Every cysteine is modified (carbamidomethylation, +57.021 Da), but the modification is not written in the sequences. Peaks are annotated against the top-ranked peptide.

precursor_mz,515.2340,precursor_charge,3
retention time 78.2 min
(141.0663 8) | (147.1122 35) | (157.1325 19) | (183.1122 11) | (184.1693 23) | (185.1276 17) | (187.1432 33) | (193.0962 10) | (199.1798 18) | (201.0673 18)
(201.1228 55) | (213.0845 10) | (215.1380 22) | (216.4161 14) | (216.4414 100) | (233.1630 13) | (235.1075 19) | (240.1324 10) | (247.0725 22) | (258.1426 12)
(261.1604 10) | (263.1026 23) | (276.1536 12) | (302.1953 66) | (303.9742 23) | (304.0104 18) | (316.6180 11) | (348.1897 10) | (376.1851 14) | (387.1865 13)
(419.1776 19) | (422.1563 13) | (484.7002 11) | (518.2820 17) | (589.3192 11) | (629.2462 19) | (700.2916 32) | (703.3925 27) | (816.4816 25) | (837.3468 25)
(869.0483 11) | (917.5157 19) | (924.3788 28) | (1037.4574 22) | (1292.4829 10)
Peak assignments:
700.2916  y5
924.3788  y7
837.3468  y6
247.0725  b2
1037.4574  y8
419.1776  y6++
629.2462  y4
Possible peptides:
1. MDFILSHAMYCR (0.99)
Mods: only the fixed ones | Formula: C67H102N18O18S3 | Calculated mass: 1542.6782 Da | Share of listed intensity explained: 17% | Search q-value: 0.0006 | Species: Bos taurus | Neutral mass: 1542.680 Da | Residues whose order the peaks leave open: M1-D2, F3-I4, M9-R12

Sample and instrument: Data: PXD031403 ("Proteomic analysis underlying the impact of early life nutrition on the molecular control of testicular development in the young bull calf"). This sample is of Bos taurus origin. The sample: material: testes parenchyma. Enzyme used for proteolysis: trypsin. The instrument was Q Exactive, and the fragmentation method was HCD.